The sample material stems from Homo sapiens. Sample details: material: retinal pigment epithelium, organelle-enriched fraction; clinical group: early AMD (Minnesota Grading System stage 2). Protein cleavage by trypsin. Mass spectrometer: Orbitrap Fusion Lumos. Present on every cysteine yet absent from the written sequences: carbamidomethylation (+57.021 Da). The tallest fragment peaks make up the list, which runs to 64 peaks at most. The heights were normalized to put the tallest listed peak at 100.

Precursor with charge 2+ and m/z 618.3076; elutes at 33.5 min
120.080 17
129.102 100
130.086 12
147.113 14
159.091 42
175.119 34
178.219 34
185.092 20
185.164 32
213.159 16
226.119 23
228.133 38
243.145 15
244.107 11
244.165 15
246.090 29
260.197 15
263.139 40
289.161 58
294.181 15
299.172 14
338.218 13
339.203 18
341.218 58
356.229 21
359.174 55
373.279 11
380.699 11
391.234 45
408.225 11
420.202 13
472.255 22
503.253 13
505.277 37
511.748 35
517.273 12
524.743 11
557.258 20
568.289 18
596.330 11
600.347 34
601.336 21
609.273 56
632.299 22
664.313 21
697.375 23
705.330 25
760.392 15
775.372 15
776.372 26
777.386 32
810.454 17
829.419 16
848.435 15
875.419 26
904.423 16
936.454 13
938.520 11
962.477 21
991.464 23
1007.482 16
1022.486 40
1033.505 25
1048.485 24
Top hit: TTANAIYCPPK
Assignment confidence: strong
Also possible: -
Modified residues: only the fixed ones | Molecular formula: C54H86N14O17S | Calculated monoisotopic mass: 1234.6016 Da | Matched intensity: 21% | Bonds covered: 8 of 10 | Protein's organism: Homo sapiens | Precursor neutral mass: 1234.601 Da | Residues the ladder does not order: Y7-C8
Identified fragments: 129.102 = y1-H2O, 130.086 = y1-NH3, 147.113 = y1, 185.092 = b2-H2O, 244.165 = y2, 341.218 = y3, 664.313 = y5, 777.386 = y6, 848.435 = y7, 962.477 = y8, 1033.505 = y9
Likely also present: GLQQITGHGGLR [z=2] - 175.119 = y1, 299.172 = b3, 596.330 = y6, 697.375 = y7, 810.454 = y8, 938.520 = y9